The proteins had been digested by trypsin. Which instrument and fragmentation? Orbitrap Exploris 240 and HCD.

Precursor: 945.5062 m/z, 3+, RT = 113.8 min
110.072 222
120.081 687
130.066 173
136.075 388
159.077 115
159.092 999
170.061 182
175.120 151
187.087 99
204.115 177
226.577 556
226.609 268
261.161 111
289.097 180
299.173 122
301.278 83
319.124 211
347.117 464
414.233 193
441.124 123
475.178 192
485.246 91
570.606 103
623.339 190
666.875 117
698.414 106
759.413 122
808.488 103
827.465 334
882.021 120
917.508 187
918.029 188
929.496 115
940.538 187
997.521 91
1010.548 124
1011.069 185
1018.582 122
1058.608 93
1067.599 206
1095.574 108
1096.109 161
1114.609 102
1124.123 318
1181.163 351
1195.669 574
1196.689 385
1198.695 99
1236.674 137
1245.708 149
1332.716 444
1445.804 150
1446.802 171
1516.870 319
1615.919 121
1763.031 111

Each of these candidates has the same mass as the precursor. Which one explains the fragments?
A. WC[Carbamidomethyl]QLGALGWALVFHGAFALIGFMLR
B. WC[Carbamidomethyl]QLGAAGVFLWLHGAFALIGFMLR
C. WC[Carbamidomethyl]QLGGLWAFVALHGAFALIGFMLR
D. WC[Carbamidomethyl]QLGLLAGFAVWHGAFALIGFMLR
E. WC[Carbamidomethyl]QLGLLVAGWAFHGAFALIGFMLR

C.

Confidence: 99%
Peak assignments: 159.092 (imm W); 120.081 (imm F); 1195.669 (y11+); 347.117 (b2+); 1332.716 (y12+); 1516.870 (y14+); 1124.123 (y21++); 110.072 (imm H); 319.124 (a2+); 1067.599 (y9+); 475.178 (b3+); 623.339 (y5+); 917.508 (y17++); 289.097 (internal-C[Carbamidomethyl]Q); 1446.802 (y13+ 13C); 175.120 (y1+); 1445.804 (y13+); 1010.548 (y18++); 299.173 (internal-QLG); 1615.919 (y15+); 666.875 (y12++)